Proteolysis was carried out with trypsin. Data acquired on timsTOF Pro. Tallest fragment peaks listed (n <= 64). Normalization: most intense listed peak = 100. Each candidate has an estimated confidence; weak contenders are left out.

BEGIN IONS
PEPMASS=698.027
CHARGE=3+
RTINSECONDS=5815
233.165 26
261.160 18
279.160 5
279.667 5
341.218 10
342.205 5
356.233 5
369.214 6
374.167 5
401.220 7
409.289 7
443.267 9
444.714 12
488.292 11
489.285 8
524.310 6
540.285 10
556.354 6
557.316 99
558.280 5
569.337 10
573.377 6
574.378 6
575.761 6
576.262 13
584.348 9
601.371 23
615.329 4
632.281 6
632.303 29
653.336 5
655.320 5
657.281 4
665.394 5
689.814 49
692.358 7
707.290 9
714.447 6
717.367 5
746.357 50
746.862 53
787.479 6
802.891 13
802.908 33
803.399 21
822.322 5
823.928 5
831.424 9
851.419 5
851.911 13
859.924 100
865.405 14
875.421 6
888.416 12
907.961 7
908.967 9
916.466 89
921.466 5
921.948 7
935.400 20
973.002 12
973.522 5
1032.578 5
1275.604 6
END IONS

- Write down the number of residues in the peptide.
  Number of residues: 17.

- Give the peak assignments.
  m/z 233.165: a_2
m/z 261.160: b_2
m/z 279.160: y_4 2+
m/z 341.218: internal ILN
m/z 342.205: internal LLD
m/z 356.233: b_3-H2O
m/z 444.714: y_7 2+
m/z 488.292: b_4
m/z 540.285: y_4-NH3
m/z 557.316: y_4
m/z 573.377: a_5
m/z 575.761: y_9 2+
m/z 584.348: b_5-NH3
m/z 601.371: b_5
m/z 632.303: y_10 2+
m/z 655.320: y_5-NH3
m/z 689.814: y_11 2+
m/z 692.358: p-NH3 3+
m/z 714.447: b_6
m/z 746.357: y_12 2+
m/z 746.862: y_12 2+ isotope
m/z 802.908: y_13 2+
m/z 851.419: y_14-NH3 2+
m/z 859.924: y_14 2+
m/z 888.416: y_7
m/z 907.961: y_15-NH3 2+
m/z 916.466: y_15 2+
m/z 973.002: y_16 2+

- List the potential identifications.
  1. FILNLLDLFDSEDPRER	very strong, 99%

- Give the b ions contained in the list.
  b2, b4, b5 and b6.

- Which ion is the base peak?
  m/z 859.924 corresponds to y_14 2+, i.e. the last 14 residues (NLLDLFDSEDPRER), charge 2+.

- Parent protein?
  Serine/threonine protein phosphatase 2A regulatory subunit (XAT740_LOCUS14928, A0A814JDS3, Adineta ricciae), residues 268 to 284 (other genes whose proteins hold it: 1).

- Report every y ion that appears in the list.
  y4, y7, y9, y10, y11, y12, y13, y14, y15 and y16.